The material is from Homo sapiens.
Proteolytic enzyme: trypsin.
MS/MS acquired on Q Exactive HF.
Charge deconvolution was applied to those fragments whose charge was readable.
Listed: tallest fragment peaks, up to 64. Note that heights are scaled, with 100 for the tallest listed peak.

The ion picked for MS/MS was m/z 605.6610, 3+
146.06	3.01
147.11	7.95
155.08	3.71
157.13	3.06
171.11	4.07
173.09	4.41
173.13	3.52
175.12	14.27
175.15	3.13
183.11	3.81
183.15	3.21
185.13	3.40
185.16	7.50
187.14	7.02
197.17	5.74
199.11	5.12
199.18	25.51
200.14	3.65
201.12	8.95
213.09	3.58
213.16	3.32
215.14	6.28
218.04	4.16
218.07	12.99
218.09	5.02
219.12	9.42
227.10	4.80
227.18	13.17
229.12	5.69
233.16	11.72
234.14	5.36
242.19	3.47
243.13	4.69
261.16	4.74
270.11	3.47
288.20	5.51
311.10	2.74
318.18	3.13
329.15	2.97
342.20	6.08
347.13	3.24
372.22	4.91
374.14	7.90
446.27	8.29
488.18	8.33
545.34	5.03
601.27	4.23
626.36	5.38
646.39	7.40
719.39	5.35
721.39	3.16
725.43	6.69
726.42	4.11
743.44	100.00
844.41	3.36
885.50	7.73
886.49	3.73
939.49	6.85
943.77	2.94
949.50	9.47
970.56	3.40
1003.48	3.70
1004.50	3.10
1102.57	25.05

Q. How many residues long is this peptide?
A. It has 17 residues.

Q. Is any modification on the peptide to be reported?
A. Yes - oxidation on M8.

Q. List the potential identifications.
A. IIASSPEM(ox)NLPTVSALR 99%

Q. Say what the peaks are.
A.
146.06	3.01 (?)
147.11	7.95 (?)
155.08	3.71 (?)
157.13	3.06 (internal IA-CO)
171.11	4.07 (internal PT-CO)
173.09	4.41 (?)
173.13	3.52 (internal TV-CO)
175.12	14.27 (y1)
175.15	3.13 (?)
183.11	3.81 (internal TV-H2O)
183.15	3.21 (?)
185.13	3.40 (internal IA)
185.16	7.50 (?)
187.14	7.02 (?)
197.17	5.74 (?)
199.11	5.12 (internal PT)
199.18	25.51 (a2)
200.14	3.65 (?)
201.12	8.95 (internal TV)
213.09	3.58 (?)
213.16	3.32 (?)
215.14	6.28 (?)
218.04	4.16 (?)
218.07	12.99 (?)
218.09	5.02 (?)
219.12	9.42 (?)
227.10	4.80 (internal PE)
227.18	13.17 (b2)
229.12	5.69 (?)
233.16	11.72 (?)
234.14	5.36 (?)
242.19	3.47 (?)
243.13	4.69 (?)
261.16	4.74 (?)
270.11	3.47 (?)
288.20	5.51 (y2)
311.10	2.74 (?)
318.18	3.13 (?)
329.15	2.97 (?)
342.20	6.08 (?)
347.13	3.24 (?)
372.22	4.91 (y7^2)
374.14	7.90 (internal PEM(ox))
446.27	8.29 (y4)
488.18	8.33 (internal PEM(ox)N)
545.34	5.03 (y5)
601.27	4.23 (internal PEM(ox)NL)
626.36	5.38 (?)
646.39	7.40 (y6)
719.39	5.35 (?)
721.39	3.16 (?)
725.43	6.69 (y7-H2O)
726.42	4.11 (?)
743.44	100.00 (y7)
844.41	3.36 (?)
885.50	7.73 (?)
886.49	3.73 (?)
939.49	6.85 (?)
943.77	2.94 (?)
949.50	9.47 (?)
970.56	3.40 (y9)
1003.48	3.70 (?)
1004.50	3.10 (?)
1102.57	25.05 (?)

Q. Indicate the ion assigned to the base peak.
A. That peak, m/z 743.44, is y7: the last 7 residues (PTVSALR), charge 1+.

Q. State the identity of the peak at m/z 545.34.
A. The peak at m/z 545.34 is the ion y5, which here means the last 5 residues (VSALR), charge 1+.

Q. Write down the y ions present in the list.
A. y1, y2, y4, y5, y6, y7 and y9.

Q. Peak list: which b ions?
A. b2.